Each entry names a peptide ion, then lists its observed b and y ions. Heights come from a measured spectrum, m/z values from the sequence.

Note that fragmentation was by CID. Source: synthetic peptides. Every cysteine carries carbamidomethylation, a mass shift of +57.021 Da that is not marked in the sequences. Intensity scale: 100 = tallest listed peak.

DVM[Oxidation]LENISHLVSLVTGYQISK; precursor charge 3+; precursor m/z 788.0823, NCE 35
234.145	4	y2
347.229	6	y3
348.190	1	y6^2+
362.138	2	b3
398.714	1	y7^2+
448.248	2	y8^2+
475.287	9	y4
504.790	1	y9^2+
528.245	7	b9^2+
548.306	4	y10^2+
584.787	16	b10^2+
597.840	4	y11^2+
604.265	2	b5
634.321	19	b11^2+
638.351	24	y5
654.382	2	y12^2+
677.837	20	b12^2+
695.372	100	y6
718.308	6	b6
734.379	53	b13^2+
766.428	19	y14^2+
796.420	51	y7
831.392	4	b7
834.437	86	b15^2+
862.948	7	b16^2+
879.991	2	y16^2+
895.488	28	y8
918.424	4	b8
944.512	16	y17^2+
1001.054	3	y18^2+
1008.572	15	y9
1055.483	6	b9
1065.051	48	b19^2+
1074.572	3	y19^2+
1095.604	18	y10
1108.567	49	b20^2+
1168.567	5	b10
1267.635	15	b11
1354.667	4	b12
1467.751	7	b13
1566.820	5	b14

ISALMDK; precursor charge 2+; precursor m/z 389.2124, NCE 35
147.113	4	y1
201.123	32	b2
262.140	4	y2
272.160	4	b3
289.154	1	y5^2+
332.670	4	y6^2+
506.264	20	y4
516.285	3	b5
577.301	100	y5
631.312	2	b6
664.333	65	y6

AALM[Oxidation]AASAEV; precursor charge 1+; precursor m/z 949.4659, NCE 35
403.201	3	b4
474.238	4	b5
545.275	13	b6
547.272	4	y6
632.307	11	b7
694.308	2	y7
703.344	38	b8
807.392	4	y8
832.387	100	b9

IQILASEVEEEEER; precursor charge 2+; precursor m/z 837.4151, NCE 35
242.150	10	b2
304.162	6	y2
355.234	27	b3
433.204	15	y3
468.318	12	b4
539.355	23	b5
562.247	23	y4
626.387	6	b6
691.289	34	y5
716.844	14	y12^2+
755.430	19	b7
780.873	7	y13^2+
820.332	77	y6
854.498	17	b8
919.400	64	y7
983.541	16	b9
1048.443	32	y8
1112.583	12	b10
1135.475	100	y9
1206.512	75	y10
1241.626	10	b11
1319.596	50	y11
1370.669	6	b12
1432.680	44	y12
1499.711	5	b13

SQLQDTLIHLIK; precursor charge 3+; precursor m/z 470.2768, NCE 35
216.098	14	b2
312.216	2	y5^2+
329.182	3	b3
419.281	6	y7^2+
510.340	3	y4
540.824	13	y9^2+
572.267	1	b5
597.366	100	y10^2+
623.424	4	y5
661.396	1	y11^2+
952.583	2	y8

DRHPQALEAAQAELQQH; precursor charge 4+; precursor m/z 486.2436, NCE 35
156.077	7	y1
253.627	1	b4^2+
263.143	7	y4^2+
284.135	6	y2
316.495	3	b8^3+
327.664	4	y5^2+
340.174	3	b9^3+
353.175	2	b6^2+
363.182	31	y6^2+
406.539	55	b11^3+
409.194	7	b3
412.194	24	y3
427.212	17	y7^2+
430.218	88	b12^3+
462.730	5	y8^2+
474.238	70	b8^2+
498.249	2	y9^2+
506.247	2	b4
509.757	61	b9^2+
510.927	19	b14^3+
525.278	44	y4
545.275	59	b10^2+
553.613	15	b15^3+
557.613	5	y15^3+
562.770	2	y10^2+
596.299	7	b16^3+
609.305	100	b11^2+
619.312	2	y11^2+
634.306	1	b5
644.823	22	b12^2+
654.321	33	y5
709.345	63	b13^2+
725.358	38	y6
765.887	3	b14^2+
818.427	2	b7
835.916	2	y15^2+

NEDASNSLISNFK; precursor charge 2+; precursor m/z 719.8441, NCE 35
244.093	13	b2
294.181	9	y2
359.120	12	b3
408.224	12	y3
430.157	15	b4
495.256	100	y4
517.189	7	b5
540.788	1	y10^2+
598.301	4	y11^2+
608.340	58	y5
631.232	6	b6
662.823	6	y12^2+
808.456	25	y7
831.348	15	b8
922.499	25	y8
944.432	38	b9
1009.531	55	y9
1031.464	6	b10
1080.568	25	y10
1145.507	8	b11
1195.595	50	y11
1292.575	5	b12

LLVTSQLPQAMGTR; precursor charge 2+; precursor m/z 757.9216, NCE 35
227.175	8	b2
276.167	3	y2
326.244	11	b3
333.188	32	y3
380.692	2	y7^2+
427.292	13	b4
437.234	4	y8^2+
464.229	24	y4
501.263	4	y9^2+
514.324	10	b5
535.266	27	y5
544.779	5	y10^2+
595.303	16	y11^2+
642.382	47	b6
644.838	71	y12^2+
663.324	10	y6
701.380	11	y13^2+
760.377	5	y7
852.519	5	b8
873.461	100	y8
980.578	12	b9
1001.520	41	y9
1051.615	17	b10
1088.552	43	y10
1182.655	35	b11
1189.599	49	y11
1239.677	5	b12
1288.668	11	y12
1340.724	7	b13

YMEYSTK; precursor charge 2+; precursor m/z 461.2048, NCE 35
295.111	19	b2
335.193	3	y3
424.154	5	b3
498.256	12	y4
627.298	100	y5
758.339	15	y6

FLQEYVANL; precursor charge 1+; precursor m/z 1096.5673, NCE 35
389.218	5	b3
518.261	7	b4
579.314	5	y5
681.324	27	b5
708.356	6	y6
780.393	100	b6
836.415	10	y7
851.430	93	b7
949.499	13	y8
965.473	77	b8

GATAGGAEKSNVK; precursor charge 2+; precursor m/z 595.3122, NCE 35
230.114	7	b3
246.181	3	y2
301.151	2	b4
358.172	5	b5
360.224	4	y3
415.194	1	b6
416.730	7	y8^2+
445.241	31	y9^2+
447.256	20	y4
472.725	3	b11^2+
480.759	59	y10^2+
486.231	6	b7
522.259	26	b12^2+
531.283	100	y11^2+
566.801	11	y12^2+
575.351	26	y5
615.273	6	b8
704.394	20	y6
743.368	7	b9
775.431	16	y7
830.400	6	b10
832.452	36	y8
889.474	89	y9
944.443	15	b11
960.511	18	y10
1043.512	36	b12
1061.559	10	y11

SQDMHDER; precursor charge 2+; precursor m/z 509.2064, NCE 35
175.119	21	y1
216.098	15	b2
278.627	3	y4^2+
304.162	100	y2
331.125	22	b3
344.148	4	y5^2+
357.629	2	b6^2+
401.661	16	y6^2+
419.188	14	y3
422.151	2	b7^2+
462.165	3	b4
465.690	6	y7^2+
556.247	28	y4
599.224	11	b5
687.288	25	y5
714.251	100	b6
802.315	62	y6
843.294	9	b7

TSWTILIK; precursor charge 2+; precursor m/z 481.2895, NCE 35
147.113	3	y1
189.087	29	b2
260.197	5	y2
373.281	6	y3
375.166	4	b3
387.250	19	y6^2+
430.766	4	y7^2+
486.365	4	y4
587.413	31	y5
589.298	1	b5
702.382	5	b6
773.492	100	y6
815.466	6	b7
860.524	4	y7

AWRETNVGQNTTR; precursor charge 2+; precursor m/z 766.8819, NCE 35
258.124	5	b2
276.167	3	y2
377.214	2	y3
414.225	9	b3
457.728	1	b8^2+
491.257	7	y4
495.752	2	y9^2+
521.757	4	b9^2+
543.267	8	b4
578.778	2	b10^2+
619.316	6	y5
629.302	10	b11^2+
638.324	12	y11^2+
644.315	5	b5
676.337	36	y6
679.826	2	b12^2+
731.363	11	y12^2+
758.358	100	b6
775.406	9	y7
857.426	20	b7
889.449	11	y8
914.448	5	b8
990.496	25	y9
1042.506	15	b9
1119.539	28	y10
1156.549	8	b10
1257.597	3	b11
1358.645	11	b12